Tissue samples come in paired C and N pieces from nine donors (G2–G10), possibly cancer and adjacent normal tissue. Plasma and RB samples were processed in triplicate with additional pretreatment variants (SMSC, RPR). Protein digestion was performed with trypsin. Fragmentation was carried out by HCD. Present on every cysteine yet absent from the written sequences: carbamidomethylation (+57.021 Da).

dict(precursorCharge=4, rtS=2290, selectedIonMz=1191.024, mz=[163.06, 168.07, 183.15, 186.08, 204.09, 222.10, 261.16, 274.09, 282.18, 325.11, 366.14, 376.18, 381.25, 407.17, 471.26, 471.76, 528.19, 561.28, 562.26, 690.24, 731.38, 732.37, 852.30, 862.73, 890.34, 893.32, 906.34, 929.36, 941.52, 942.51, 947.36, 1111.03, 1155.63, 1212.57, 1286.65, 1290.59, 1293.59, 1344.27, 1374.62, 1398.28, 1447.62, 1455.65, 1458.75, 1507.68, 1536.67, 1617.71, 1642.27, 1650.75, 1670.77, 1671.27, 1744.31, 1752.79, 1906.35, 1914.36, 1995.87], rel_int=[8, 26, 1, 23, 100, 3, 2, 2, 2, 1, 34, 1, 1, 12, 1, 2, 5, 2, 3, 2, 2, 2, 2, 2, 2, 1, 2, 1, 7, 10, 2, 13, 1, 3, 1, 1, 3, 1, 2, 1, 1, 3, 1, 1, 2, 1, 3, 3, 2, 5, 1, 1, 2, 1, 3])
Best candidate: no peptide assigned
Neutral mass: 4760.067 Da